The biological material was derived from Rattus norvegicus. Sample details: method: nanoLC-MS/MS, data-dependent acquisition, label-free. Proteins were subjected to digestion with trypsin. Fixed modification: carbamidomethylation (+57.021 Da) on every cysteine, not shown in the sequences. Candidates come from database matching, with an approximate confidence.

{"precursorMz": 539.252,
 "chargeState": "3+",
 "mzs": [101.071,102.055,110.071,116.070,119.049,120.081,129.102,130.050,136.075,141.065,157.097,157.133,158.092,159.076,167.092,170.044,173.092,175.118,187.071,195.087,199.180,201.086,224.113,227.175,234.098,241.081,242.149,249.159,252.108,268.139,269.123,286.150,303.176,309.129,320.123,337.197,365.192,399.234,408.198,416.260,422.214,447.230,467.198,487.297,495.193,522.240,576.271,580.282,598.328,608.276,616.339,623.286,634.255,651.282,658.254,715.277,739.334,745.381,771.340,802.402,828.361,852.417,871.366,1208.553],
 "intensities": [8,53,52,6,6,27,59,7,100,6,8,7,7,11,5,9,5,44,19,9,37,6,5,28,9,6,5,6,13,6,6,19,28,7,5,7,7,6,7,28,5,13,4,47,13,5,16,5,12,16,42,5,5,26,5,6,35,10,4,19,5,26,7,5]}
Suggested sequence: (carb)-IGGHGGEYGEEALQR [0.90]
Modifications: carbamylation on the N-terminus | Molecular formula: C67H102N22O25 | Bond coverage: 12 of 14
Identified fragments: 136.075 -> imm Y; 129.102 -> a1; 102.055 -> imm E; 110.071 -> imm H; 487.297 -> y4; 175.118 -> y1; 616.339 -> y5; 303.176 -> y2; 416.260 -> y3; 651.282 -> b7; 286.150 -> y2-NH3; 187.071 -> int(GE); 802.402 -> y7; 576.271 -> y10++; 252.108 -> int(GGH); 598.328 -> y5-H2O; 159.076 -> int(GE-CO); 745.381 -> y6; 195.087 -> int(GH); 157.097 -> b1; 101.071 -> imm Q; 871.366 -> b9; 158.092 -> y1-NH3; 408.198 -> b4; 309.129 -> int(GGHG); 201.086 -> int(EA); 399.234 -> y3-NH3; 1208.553 -> y11; 167.092 -> int(GH-CO); 173.092 -> int(EA-CO); 522.240 -> b6; 623.286 -> a7; 242.149 -> int(LQ)